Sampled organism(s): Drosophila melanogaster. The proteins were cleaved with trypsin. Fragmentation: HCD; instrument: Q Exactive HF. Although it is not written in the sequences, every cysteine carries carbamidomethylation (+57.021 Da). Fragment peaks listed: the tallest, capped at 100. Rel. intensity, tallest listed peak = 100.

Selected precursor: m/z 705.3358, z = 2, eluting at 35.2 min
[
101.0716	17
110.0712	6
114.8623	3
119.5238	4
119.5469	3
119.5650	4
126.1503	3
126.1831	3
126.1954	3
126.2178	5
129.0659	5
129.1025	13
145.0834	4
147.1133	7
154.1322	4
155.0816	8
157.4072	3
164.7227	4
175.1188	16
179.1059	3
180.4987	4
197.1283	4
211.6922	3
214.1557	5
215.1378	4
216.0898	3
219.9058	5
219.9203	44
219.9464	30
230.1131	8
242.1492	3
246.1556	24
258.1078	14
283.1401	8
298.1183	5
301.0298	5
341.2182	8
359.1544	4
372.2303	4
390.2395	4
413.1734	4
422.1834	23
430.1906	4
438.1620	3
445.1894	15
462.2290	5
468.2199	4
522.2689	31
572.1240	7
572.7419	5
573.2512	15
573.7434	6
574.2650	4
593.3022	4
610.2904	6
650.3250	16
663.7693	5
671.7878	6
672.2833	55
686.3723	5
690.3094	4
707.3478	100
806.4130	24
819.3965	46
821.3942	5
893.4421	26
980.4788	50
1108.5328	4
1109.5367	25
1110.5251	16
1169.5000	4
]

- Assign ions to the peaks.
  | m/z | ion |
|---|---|
| 175.1188 | y1+ |
| 522.2689 | y4+ |
| 593.3022 | y5+ |
| 650.3250 | y6+ |
| 707.3478 | y7+ |
| 806.4130 | y8+ |
| 893.4421 | y9+ |
| 980.4788 | y10+ |
| 1109.5367 | y11+ |
| 430.1906 | b4+ |
| 690.3094 | y7-NH3+ |
| 610.2904 | y12-H2O++ |
| 155.0816 | b2-H2O+ |
| 283.1401 | b3-H2O+ |
| 359.1544 | int TQE |
| 101.0716 | immonium Q |

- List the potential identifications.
  ATQESSVGGAPYSR, confident

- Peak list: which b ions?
  b4.

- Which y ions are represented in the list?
  y1, y4, y5, y6, y7, y8, y9, y10 and y11.

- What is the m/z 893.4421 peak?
  It is y9+ at m/z 893.4421: the last 9 residues (SVGGAPYSR), charge 1+.